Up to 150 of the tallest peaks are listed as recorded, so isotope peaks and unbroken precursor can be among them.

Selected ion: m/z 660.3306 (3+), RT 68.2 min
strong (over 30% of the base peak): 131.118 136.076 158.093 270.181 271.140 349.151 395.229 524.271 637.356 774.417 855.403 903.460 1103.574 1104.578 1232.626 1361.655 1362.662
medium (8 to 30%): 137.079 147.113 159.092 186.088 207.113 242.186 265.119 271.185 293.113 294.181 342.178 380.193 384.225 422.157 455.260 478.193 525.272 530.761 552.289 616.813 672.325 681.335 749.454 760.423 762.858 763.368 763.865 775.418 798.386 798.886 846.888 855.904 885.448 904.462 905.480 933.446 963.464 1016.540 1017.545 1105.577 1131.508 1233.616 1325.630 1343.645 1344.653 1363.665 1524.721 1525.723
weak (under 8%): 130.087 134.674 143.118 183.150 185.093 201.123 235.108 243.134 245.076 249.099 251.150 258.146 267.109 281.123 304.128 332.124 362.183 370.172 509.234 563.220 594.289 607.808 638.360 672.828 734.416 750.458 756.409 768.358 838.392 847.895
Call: LK[+27.9949]NAYEESLEHLETFK
Match confidence: probable, 90%
Chemical formula: C89H135N21O30 | Theoretical neutral mass: 1977.9684 Da | Precursor error: +0.8 ppm | Backbone bonds with an ion: 15 of 15 | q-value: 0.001 | Measured neutral mass: 1977.970 Da
Fragment annotation: y1 = 147.113 | y2 = 294.181 | y3 = 395.229 | y4 = 524.271 | y5 = 637.356 | y6 = 774.417 | y7 = 903.460 | y8 = 1016.540 | y9 = 1103.574 | y9++ = 552.289 | y10 = 1232.626 | y10++ = 616.813 | y11 = 1361.655 | y11++ = 681.335 | y12 = 1524.721 | y12++ = 762.858 | y13++ = 798.386 | y14++ = 855.403 | y15++ = 933.446 | b2 = 270.181 | b3 = 384.225 | b4 = 455.260 | y1-NH3 = 130.087 | y6-H2O = 756.409 | y7-H2O = 885.448 | y10-H2O++ = 607.808 | y11-H2O = 1343.645 | y11-H2O++ = 672.325 | y14-NH3++ = 846.888 | b10-H2O++ = 594.289 | a2 = 242.186 | internal-NA-CO = 158.093 | internal-NA = 186.088 | internal-SL = 201.123 | internal-AY-CO = 207.113 | internal-AY = 235.108 | internal-LE = 243.134 | internal-EH-H2O = 249.099 | internal-HL = 251.150 | internal-YE-CO = 265.119 | internal-EH = 267.109 | internal-K[+27.9949]N = 271.140 | internal-YE = 293.113 | internal-K[+27.9949]NA = 342.178 | internal-NAY = 349.151 | internal-LEH-H2O = 362.183 | internal-LEH = 380.193 | internal-YEE = 422.157 | internal-NAYE = 478.193 | internal-EHLE = 509.234 | Y immonium = 136.076 | Y immonium isotope = 137.079 | b2 isotope = 271.185 | y4 isotope = 525.272 | y5 isotope = 638.360 | y11-H2O++ isotope = 672.828 | y6 isotope = 775.418 | y13++ isotope = 798.886 | y14++ isotope = 855.904 | y7 isotope = 904.462 | y8 isotope = 1017.545 | y9 isotope = 1104.578 | y9 2nd isotope = 1105.577 | y11-H2O isotope = 1344.653 | y11 isotope = 1362.662 | y11 2nd isotope = 1363.665 | y12 isotope = 1525.723

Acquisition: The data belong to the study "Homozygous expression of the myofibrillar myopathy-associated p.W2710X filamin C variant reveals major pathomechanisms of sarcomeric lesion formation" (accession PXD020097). Species: Mus musculus. The study examines homozygous knock-in mice carrying the myofibrillar myopathy-associated filamin C p.W2711X truncation to uncover mechanisms of sarcomeric lesion formation. Type I and type II fibers were laser-microdissected from soleus muscle of homozygous and wild-type mice and compared by label-free spectral-counting proteomics. Experimental condition: material: soleus muscle fiber sarcoplasm, laser-microdissected; extract: tryptic digest. Digestion of the proteins employed trypsin. Measured on Q Exactive.